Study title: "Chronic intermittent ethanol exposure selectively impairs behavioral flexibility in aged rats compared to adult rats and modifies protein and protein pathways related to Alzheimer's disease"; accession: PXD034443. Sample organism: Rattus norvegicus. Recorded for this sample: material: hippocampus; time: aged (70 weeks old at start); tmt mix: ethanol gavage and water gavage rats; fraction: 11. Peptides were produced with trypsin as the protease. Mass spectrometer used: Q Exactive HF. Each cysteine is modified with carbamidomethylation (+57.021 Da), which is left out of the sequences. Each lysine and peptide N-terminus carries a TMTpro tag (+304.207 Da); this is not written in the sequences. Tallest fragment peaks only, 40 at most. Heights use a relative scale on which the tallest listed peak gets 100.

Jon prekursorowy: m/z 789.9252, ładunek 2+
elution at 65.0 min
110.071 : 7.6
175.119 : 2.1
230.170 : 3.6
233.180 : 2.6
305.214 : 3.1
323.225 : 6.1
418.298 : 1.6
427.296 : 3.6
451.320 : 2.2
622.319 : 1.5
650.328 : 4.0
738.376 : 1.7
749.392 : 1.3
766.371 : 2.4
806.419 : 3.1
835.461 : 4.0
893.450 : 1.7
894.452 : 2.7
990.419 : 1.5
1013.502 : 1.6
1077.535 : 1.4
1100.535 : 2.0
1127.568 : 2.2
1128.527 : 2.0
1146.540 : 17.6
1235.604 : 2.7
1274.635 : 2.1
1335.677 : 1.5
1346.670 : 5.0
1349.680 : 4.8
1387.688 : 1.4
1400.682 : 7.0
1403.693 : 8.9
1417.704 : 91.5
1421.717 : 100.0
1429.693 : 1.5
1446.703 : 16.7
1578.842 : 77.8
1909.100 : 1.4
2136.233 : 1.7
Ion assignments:
m/z 451.320: y_1 +K
m/z 1127.568: y_6
m/z 766.371: b_3 +FYE(na)
m/z 1128.527: b_6 +QFS
m/z 738.376: a_3
m/z 1100.535: a_6
m/z 1578.842: parent
m/z 305.214: tag ion
Suggested sequence: FYEQFSK and a sodium ion in place of a proton (+21.982 Da), position not fixed by the fragments 30%
Observed mass: 1577.836 Da